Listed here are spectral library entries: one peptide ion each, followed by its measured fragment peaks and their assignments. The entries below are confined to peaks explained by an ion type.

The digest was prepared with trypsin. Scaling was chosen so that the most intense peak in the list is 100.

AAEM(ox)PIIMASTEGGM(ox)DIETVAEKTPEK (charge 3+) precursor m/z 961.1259
115.087 <17> a2+
129.102 <24> y1-H2O+
143.081 <28> b2+
147.113 <24> y1+
272.124 <100> b3+
324.227 <22> internal-PII
348.122 <20> internal-AEM(ox)
373.208 <50> y3+
419.159 <65> b4+
474.256 <30> y4+
526.303 <18> internal-PIIMA
802.428 <37> y7+
875.412 <35> y16++
939.786 <21> parent-CH4SO+++
969.453 <26> y18++
1002.542 <20> y9+
1004.973 <31> y19++
1070.495 <58> y20++
1127.037 <28> y21++
1131.585 <27> y10+
1200.099 <25> y23-CH4SO++
1223.595 <22> y23-NH3++
1232.102 <70> y23++
Match probability: 99%

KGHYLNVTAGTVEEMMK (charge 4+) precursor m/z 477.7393
102.055 <11> imm. E
104.053 <15> imm. M
110.071 <49> imm. H
129.102 <71> y1-H2O+
130.086 <36> y1-NH3+
136.076 <75> imm. Y
147.113 <50> y1+
155.081 <7> internal-TA-H2O
173.092 <8> internal-TA
173.128 <27> internal-VT-CO
183.112 <9> internal-VT-H2O
186.123 <13> b2+
201.123 <29> internal-VT
214.118 <7> internal-NV
259.092 <35> internal-EE
278.153 <49> y2+
306.156 <10> b3-NH3+
357.189 <14> b6++
372.121 <11> internal-EEM-H2O
390.133 <13> internal-EEM
406.723 <25> b7++
409.193 <30> y3+
448.241 <15> b8-H2O++
457.249 <47> b8++
483.760 <15> b9-H2O++
486.244 <8> b4+
492.766 <29> b9++
520.226 <14> y4-H2O+
521.275 <10> b10++
538.235 <42> y4+
649.267 <31> y5-H2O+
667.276 <100> y5+
713.373 <10> b6+
766.345 <30> y6+
812.438 <12> b7+
1041.543 <9> b10+
Match probability: 99%